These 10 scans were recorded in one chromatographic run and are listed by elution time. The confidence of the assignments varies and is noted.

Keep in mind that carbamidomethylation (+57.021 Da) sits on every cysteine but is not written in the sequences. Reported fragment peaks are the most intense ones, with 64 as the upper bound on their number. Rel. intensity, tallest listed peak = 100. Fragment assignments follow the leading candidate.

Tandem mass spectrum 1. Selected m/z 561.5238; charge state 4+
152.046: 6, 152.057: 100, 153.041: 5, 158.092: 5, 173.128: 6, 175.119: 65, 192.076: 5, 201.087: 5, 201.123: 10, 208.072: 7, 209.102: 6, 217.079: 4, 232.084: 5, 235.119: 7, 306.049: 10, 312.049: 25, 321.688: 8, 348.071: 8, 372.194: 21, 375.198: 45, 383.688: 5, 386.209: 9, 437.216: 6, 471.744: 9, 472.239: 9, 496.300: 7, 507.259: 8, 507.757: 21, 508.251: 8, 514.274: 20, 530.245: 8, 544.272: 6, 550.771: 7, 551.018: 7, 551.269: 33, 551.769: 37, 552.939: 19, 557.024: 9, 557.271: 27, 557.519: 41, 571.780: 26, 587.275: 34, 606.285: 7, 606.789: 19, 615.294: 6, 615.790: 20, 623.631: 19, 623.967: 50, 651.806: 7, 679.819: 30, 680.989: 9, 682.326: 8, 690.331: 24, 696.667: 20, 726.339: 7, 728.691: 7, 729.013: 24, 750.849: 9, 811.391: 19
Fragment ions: y1 (175.119); y3 (375.198); y5 (587.275); y6^2 (372.194); y8^2 (472.239); y9^2 (507.757); y10^2 (551.269); y11^2 (615.790); y13^2 (679.819); b5^2 (321.688); b6^2 (386.209); b8^2 (471.744); b9^2 (507.259); b10^2 (571.780); b11^2 (615.294); b14^2 (750.849); b15^3 (552.939); b17^3 (623.631); b19^3 (690.331); y1-NH3 (158.092); y6-NH3 (726.339); b4-NH3 (496.300); b11-H2O^2 (606.285); b11-NH3^2 (606.789); prec-H2O^4 (557.024); prec-NH3^4 (557.271); internal VT-CO (173.128); internal AE (201.087); internal VT (201.123); y10^2 M+1 (551.769); prec-NH3^4 M+1 (557.519)
Sequences that fit:
- RRVTEENGAESAAERPDAER (99%)
Molecular formula: C88H147N33O36; Bond coverage: 12 of 19

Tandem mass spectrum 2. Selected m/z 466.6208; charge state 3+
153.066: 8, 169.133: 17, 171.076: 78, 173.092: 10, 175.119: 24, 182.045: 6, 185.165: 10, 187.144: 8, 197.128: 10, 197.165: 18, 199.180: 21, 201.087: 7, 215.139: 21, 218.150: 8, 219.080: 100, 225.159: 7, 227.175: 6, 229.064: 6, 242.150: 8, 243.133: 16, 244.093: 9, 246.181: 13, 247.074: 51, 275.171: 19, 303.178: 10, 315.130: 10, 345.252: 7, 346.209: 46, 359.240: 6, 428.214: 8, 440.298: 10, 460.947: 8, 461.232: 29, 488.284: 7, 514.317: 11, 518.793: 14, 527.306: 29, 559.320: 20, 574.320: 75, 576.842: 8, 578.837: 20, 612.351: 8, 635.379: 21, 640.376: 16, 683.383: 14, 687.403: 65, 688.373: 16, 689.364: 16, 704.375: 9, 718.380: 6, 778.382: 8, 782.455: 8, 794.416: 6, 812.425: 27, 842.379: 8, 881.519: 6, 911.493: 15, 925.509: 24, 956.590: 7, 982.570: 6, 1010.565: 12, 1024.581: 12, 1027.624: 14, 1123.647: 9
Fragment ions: y2 (246.181); y3 (345.252); y9 (956.590); y10 (1027.624); y10^2 (514.317); y11^2 (578.837); y12^2 (635.379); b10^2 (527.306); b11^2 (576.842); b2-NH3 (225.159); b10-NH3^2 (518.793); prec-NH3^3 (460.947)
Sequences that fit:
- KLEAGILRGDVVK (90%)
Molecular formula: C62H112N18O18; Bond coverage: 6 of 12

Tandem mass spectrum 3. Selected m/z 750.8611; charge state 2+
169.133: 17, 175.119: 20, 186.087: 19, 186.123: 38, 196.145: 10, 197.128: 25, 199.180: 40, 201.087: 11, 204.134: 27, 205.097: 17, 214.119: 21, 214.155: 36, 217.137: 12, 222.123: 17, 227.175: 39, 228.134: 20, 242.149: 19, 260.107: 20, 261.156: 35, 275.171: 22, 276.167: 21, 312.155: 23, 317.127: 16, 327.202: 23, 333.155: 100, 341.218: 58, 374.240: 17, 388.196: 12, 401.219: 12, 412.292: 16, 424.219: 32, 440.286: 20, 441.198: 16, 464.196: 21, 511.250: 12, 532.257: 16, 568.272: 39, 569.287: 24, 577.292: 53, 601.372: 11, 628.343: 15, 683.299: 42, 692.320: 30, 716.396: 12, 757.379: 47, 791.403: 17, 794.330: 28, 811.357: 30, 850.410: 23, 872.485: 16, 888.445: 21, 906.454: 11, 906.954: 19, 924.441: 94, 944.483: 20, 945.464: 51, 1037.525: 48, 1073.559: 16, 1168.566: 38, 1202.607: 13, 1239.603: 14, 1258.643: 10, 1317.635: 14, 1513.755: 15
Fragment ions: y2 (204.134); y3 (261.156); y4 (424.219); y5 (511.250); y6 (568.272); y7 (683.299); y8 (811.357); y9 (924.441); y10 (1037.525); y11 (1168.566); b2 (205.097); b3 (333.155); b4 (464.196); y2-H2O (186.123); y8-NH3 (794.330); internal GQM (317.127)
Sequences that fit:
- FGQMILQDGSYGGK (99%)
Molecular formula: C66H101N17O21S; Bond coverage: 11 of 13
Probable second peptide in the scan: QIAENAGVDGAVVAGK (2+, m/z 749.89): b2 (242.149); y3 (275.171); y4 (374.240); y8 (716.396); y10 (872.485)

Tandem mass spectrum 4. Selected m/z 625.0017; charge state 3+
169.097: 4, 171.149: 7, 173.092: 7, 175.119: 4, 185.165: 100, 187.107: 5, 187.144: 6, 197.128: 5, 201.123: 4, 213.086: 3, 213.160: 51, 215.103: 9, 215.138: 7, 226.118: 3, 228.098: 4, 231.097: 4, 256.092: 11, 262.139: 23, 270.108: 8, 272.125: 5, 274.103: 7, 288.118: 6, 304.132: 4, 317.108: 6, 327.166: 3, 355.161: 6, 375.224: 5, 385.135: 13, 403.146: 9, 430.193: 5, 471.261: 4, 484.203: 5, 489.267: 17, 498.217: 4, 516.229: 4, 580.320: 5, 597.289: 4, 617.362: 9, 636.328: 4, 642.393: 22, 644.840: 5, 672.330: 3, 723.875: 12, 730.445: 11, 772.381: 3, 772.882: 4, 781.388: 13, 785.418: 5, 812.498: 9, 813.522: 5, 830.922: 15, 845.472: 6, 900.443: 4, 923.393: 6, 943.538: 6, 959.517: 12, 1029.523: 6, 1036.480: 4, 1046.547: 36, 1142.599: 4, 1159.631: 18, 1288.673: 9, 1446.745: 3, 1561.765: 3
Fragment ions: y2 (262.139); y3 (375.224); y4 (489.267); y5 (617.362); y6 (730.445); y7 (845.472); y8 (959.517); y9 (1046.547); y10 (1159.631); y10^2 (580.320); y11 (1288.673); y11^2 (644.840); y13 (1446.745); y13^2 (723.875); y14 (1561.765); y14^2 (781.388); y15^2 (830.922); b2 (213.160); y4-H2O (471.261); y9-NH3 (1029.523); y10-NH3 (1142.599); y11-NH3^2 (636.328); y14-H2O^2 (772.381); y14-NH3^2 (772.882); a2 (185.165); internal VD-CO (187.107); internal LS (201.123); internal TE-H2O (213.086); internal VD (215.103); internal TE (231.097); internal DGT-H2O (256.092); internal GTE-H2O (270.108); internal VDG (272.125); internal DGT (274.103); internal GTE (288.118); internal SND (317.108); internal DGTE (403.146); internal LSND (430.193)
Sequences that fit:
- IVVDGTELSNDLKNIDK (99%)
Molecular formula: C80H137N21O30; Bond coverage: 13 of 16
Probable second peptide in the scan: TAMMGIPVLASR (2+, m/z 623.84): b2 (173.092); y1 (175.119); b3 (304.132); y6 (642.393); y8 (812.498); y9 (943.538)

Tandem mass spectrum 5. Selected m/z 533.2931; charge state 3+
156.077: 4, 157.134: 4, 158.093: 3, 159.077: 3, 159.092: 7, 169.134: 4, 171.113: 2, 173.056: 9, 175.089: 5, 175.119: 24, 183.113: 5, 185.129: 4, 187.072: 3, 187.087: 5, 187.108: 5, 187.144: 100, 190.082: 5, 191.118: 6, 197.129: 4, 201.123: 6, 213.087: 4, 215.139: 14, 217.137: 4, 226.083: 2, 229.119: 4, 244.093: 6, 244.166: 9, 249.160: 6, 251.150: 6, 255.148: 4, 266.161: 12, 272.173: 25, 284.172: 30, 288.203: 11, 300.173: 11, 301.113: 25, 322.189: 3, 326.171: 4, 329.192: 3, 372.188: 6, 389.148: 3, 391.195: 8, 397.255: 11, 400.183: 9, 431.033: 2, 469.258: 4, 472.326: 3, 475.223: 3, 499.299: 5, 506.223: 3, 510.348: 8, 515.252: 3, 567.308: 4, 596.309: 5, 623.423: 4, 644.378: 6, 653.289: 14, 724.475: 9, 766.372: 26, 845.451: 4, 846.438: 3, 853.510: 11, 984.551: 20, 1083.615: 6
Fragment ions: y2 (284.172); y3 (397.255); y4 (510.348); y5 (623.423); y6 (724.475); y7 (853.510); y8 (984.551); y9 (1083.615); b2 (215.139); b5 (515.252); y2-H2O (266.161); b2-H2O (197.129); b6-H2O (596.309); a2 (187.144); a3 (244.166); internal IG (171.113); internal GD (173.056); internal DQ (244.093); internal IH (251.150); internal GDQ (301.113); internal GDQV (400.183); internal METI (475.223)
Sequences that fit:
- TIGDQVMETILIHK (99%)
Molecular formula: C70H120N18O22S; Bond coverage: 9 of 13

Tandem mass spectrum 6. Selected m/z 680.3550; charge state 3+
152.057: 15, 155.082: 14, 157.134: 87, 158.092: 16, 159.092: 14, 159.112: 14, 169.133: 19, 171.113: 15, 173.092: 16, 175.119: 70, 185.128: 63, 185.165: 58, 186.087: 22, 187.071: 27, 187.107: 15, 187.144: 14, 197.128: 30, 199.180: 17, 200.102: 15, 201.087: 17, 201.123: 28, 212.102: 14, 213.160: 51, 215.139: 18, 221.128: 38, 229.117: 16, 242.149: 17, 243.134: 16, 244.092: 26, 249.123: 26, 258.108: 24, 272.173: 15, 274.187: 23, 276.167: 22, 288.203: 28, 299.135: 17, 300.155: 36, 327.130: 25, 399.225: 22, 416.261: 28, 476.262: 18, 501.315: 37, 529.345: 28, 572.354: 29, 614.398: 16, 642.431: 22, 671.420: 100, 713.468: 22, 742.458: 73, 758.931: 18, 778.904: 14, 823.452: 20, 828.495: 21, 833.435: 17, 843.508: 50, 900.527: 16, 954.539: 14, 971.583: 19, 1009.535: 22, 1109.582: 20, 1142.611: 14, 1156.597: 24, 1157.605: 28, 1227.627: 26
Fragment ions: y9 (1009.535); y10 (1156.597); y11 (1227.627); b2 (185.128); a2 (157.134); y10 M+1 (1157.605)
Sequences that fit:
- ALADAGAELAFSYQGDALKK (60%)
- AINDEMKIACAHALAALAR (5%)
- something unlisted (35%)
The fragments do not clearly separate these candidates.

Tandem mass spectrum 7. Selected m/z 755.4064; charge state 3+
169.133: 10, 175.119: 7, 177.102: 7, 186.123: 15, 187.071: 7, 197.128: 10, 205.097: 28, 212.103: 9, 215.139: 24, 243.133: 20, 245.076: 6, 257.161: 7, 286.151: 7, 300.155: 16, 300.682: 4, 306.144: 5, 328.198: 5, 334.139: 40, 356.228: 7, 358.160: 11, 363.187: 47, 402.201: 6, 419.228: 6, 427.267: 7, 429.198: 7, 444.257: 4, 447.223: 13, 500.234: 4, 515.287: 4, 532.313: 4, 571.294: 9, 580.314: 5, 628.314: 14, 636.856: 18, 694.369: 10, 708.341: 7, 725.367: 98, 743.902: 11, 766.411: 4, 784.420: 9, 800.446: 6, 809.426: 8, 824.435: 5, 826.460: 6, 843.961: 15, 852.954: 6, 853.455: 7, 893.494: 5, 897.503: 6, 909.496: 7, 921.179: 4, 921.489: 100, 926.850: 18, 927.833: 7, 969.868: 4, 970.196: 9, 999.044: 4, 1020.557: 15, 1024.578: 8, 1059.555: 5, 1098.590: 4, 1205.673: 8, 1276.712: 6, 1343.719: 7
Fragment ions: y1 (175.119); y5 (571.294); y5^2 (286.151); y6 (628.314); y7 (725.367); y7^2 (363.187); y8 (824.435); y9 (921.489); y10 (1020.557); y12 (1205.673); y13 (1276.712); y17^2 (852.954); y18^2 (909.496); b2 (205.097); b3 (334.139); b4 (447.223); b13 (1343.719); y7-NH3 (708.341); a2 (177.102); a3 (306.144); a4 (419.228); internal VP-CO (169.133); internal GK (186.123); internal GE (187.071); internal VP (197.128); internal EL-CO (215.139); internal EL (243.133); internal DE (245.076); internal AGK (257.161); internal GEL (300.155); internal AAGK (328.198); internal AGKV (356.228); internal LDE (358.160); internal DELA (429.198); y17^2 M+1 (853.455)
Sequences that fit:
- FGELLDELAAGKVPVPGPQNGR (99%)
Molecular formula: C101H162N28O31; Bond coverage: 13 of 21

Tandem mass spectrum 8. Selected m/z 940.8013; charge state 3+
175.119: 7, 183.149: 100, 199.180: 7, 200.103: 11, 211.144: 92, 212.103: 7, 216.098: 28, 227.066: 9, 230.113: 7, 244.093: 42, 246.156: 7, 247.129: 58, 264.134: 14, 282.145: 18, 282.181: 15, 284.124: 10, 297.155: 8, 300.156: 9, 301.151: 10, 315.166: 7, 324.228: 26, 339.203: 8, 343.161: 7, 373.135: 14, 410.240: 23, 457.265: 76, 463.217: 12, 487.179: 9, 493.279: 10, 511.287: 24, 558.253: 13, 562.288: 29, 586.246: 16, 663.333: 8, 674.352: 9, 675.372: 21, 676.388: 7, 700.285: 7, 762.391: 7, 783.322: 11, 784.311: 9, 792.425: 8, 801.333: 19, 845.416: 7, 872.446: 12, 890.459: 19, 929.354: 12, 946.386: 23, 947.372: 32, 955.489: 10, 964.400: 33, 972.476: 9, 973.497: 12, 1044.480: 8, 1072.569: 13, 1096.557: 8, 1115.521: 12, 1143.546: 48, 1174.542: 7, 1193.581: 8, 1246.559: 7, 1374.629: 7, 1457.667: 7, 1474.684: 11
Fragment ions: y2 (247.129); y4 (457.265); b2 (244.093); b3 (373.135); b5 (487.179); b6 (586.246); b7 (700.285); b8 (801.333); b9 (964.400); b11 (1174.542); b14 (1474.684); b2-NH3 (227.066); b8-H2O (783.322); b8-NH3 (784.311); b9-H2O (946.386); b9-NH3 (947.372); a2 (216.098); a6 (558.253); internal TPT-H2O (282.145); internal PIA (282.181); internal VNT-H2O (297.155); internal TPT (300.156); internal AQT (301.151); internal VNT (315.166); internal PII (324.228); internal QPI (339.203); internal EGGV (343.161); internal PIAQ (410.240); internal PTTY (463.217); internal PIAQT (511.287); internal PTTYV (562.288); internal PTTYVI (675.372)
Sequences that fit:
- DQEGGVNTYPIAQTPTTYVISQPIID (90%)
Molecular formula: C125H194N30O44; Bond coverage: 11 of 25

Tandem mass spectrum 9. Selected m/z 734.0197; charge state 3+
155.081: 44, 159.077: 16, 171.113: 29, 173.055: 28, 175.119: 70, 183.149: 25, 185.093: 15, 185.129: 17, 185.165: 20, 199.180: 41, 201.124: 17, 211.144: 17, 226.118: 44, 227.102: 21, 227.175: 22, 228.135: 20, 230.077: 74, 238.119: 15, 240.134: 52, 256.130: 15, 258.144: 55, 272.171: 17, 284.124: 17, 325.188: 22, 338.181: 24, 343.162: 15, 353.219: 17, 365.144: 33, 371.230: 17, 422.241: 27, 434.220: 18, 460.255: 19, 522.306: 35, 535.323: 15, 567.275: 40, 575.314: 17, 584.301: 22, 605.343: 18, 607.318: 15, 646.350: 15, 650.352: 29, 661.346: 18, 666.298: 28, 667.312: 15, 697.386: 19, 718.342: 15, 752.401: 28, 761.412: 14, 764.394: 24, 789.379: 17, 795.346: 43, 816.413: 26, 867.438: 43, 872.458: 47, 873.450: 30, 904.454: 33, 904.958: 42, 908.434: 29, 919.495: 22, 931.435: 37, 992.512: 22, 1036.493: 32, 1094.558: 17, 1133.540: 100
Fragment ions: y1 (175.119); y2 (338.181); y4 (522.306); y6 (816.413); y7 (931.435); y15^2 (904.454); b2 (173.055); b3 (230.077); y5-CH4SO (605.343); y7-CH4SO (867.438); y9-CH4SO (1094.558); y15-CH4SO^2 (872.458); y15^2 M+1 (904.958)
Sequences that fit:
- DGGYPPLNLDNIDFM(ox)ALYR (90%)
Molecular formula: C99H146N24O31S; Bond coverage: 8 of 18
Probable second peptide in the scan: VASIPSASGLALPGAIETMMQR (3+, m/z 734.05): b2 (171.113); b3 (258.144); b4 (371.230); y3 (434.220); y6 (795.346); y7 (908.434); y9 (1036.493); y10 (1133.540)

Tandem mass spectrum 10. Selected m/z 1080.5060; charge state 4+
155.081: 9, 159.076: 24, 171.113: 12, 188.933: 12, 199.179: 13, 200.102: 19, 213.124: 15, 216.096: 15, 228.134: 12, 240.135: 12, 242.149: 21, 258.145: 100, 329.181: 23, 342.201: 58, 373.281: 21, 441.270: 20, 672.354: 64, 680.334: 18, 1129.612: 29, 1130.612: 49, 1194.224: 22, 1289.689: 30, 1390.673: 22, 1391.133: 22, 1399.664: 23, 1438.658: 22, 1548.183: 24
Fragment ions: y6 (672.354); b2 (159.076); b3 (258.145); b4 (329.181); b3-H2O (240.135); internal AVA (242.149)
Sequences that fit:
- SAVAQNGIFNNISQLWNHNQFWEMMGPGESKMPGELEK (60%)
- something unlisted (40%)

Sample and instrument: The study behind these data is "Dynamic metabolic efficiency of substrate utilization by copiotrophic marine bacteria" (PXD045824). Organisms in this study: Alteromonas macleodii and Ruegeria pomeroyi DSS-3. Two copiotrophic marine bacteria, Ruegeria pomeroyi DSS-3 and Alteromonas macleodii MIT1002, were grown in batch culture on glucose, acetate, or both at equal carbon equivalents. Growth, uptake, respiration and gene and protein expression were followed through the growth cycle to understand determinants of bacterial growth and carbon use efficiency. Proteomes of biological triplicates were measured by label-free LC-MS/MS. Sample conditions: strain: DSS-3; material: cells; medium: glucose + acetate. Protein cleavage by trypsin. The mass spectrometer used for acquisition was Orbitrap Fusion.